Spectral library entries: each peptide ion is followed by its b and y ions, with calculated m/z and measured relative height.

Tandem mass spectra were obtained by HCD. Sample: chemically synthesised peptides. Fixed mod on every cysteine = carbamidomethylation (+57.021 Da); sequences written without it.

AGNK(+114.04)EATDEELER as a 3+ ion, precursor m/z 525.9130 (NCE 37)
129.07 24 b2
175.12 60 y1
209.13 3 y3++
243.11 7 b3
304.16 36 y2
417.25 85 y3
451.20 3 b8++
485.25 15 b4
546.29 82 y4
614.29 21 b5
667.32 3 y10++
675.33 91 y5
685.33 18 b6
790.36 100 y6
891.41 45 y7
901.40 4 b8
962.44 33 y8
1091.49 14 y9

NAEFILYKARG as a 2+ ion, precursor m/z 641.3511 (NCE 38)
186.09 78 b2
232.14 7 y2
297.67 1 y5++
303.18 14 y3
315.13 70 b3
354.21 6 y6++
410.76 5 y7++
431.27 25 y4
462.20 13 b4
484.29 5 y8++
548.81 3 y9++
575.28 3 b5
584.33 2 y10++
594.34 67 y5
707.42 100 y6
820.50 55 y7
967.57 61 y8
1096.61 31 y9
1167.65 2 y10

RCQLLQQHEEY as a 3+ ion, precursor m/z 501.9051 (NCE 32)
182.08 49 y1
223.10 12 b3++
279.64 4 b4++
317.14 14 b2
445.20 99 b3
532.77 7 b8++
558.28 100 b4
577.23 20 y4
597.30 22 b9++
661.82 21 b10++
671.37 24 b5
799.42 6 b6
833.34 10 y6
927.48 21 b7

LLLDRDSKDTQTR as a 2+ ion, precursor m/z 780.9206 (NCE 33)
175.12 20 y1
227.18 20 b2
505.27 100 y4
553.78 70 y9++
726.41 20 b6
835.43 20 y7
950.45 10 y8
1056.57 60 b9

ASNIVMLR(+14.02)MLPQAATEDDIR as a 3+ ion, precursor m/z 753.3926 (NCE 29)
159.08 2 b2
175.12 2 y1
273.12 26 b3
288.20 33 y2
386.20 24 b4
403.23 3 y3
450.26 16 b8++
485.27 5 b5
515.78 5 b9++
518.26 5 y4
558.27 37 y10++
572.32 2 b10++
614.81 2 y11++
616.31 2 b6
647.30 6 y5
684.88 2 b12++
720.40 5 b13++
748.35 21 y6
765.39 8 y13++
819.38 25 y7
821.93 15 y14++
887.45 49 y15++
890.42 29 y8
899.51 8 b8
928.47 9 b17++
936.99 100 y16++
993.53 11 y17++
1018.48 8 y9
1030.55 26 b9
1050.55 9 y18++
1115.53 83 y10
1143.64 51 b10

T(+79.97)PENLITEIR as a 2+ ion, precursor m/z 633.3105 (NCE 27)
175.12 11 y1
288.20 29 y2
417.25 8 y3
518.29 40 y4
542.80 65 y9++
631.38 44 y5
744.46 18 y6
858.50 100 y7
987.55 21 y8
1084.60 36 y9

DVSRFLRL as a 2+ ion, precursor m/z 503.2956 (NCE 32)
132.10 9 y1
215.10 12 b2
288.20 4 y2
302.13 1 b3
352.73 1 y5++
396.25 6 y6++
401.29 4 y3
437.75 25 b7++
445.78 100 y7++
458.24 5 b4
548.36 13 y4
605.30 4 b5
718.39 11 b6

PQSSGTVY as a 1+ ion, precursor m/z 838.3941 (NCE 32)
226.12 100 b2
313.15 58 b3
400.18 16 b4
457.20 7 b5
558.25 26 b6
613.28 6 y6
657.32 23 b7

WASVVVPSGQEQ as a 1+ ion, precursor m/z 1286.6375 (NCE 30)
147.08 2 y1
258.12 2 b2
276.12 4 y2
345.16 4 b3
404.18 2 y3
444.22 5 b4
461.20 3 y4
543.29 11 b5
548.23 3 y5
642.36 4 b6
645.28 100 y6
744.35 19 y7
1140.57 2 b11

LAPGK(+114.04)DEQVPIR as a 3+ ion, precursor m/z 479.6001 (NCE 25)
175.12 2 y1
185.13 14 b2
193.13 6 y3++
385.26 45 y3
484.32 8 y4
549.80 2 y8++
578.31 2 y9++
612.38 4 y5
626.84 100 y10++
662.35 6 y11++
741.43 1 y6
856.45 2 y7
953.47 1 b8

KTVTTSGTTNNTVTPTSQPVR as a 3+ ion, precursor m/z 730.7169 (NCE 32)
175.12 7 y1
230.15 4 b2
329.22 5 b3
371.24 15 y3
392.72 30 y7++
430.27 4 b4
443.24 12 y8++
499.30 4 y4
531.31 4 b5
553.28 8 b11++
586.33 12 y5
600.32 2 y11++
603.80 15 b12++
618.35 4 b6
675.37 3 b7
687.38 13 y6
703.86 3 b14++
776.41 6 b8
784.43 100 y7
877.46 6 b9
885.48 74 y8
984.55 22 y9
991.51 8 b10
1085.59 4 y10
1105.55 4 b11
1206.60 3 b12
1305.66 2 b13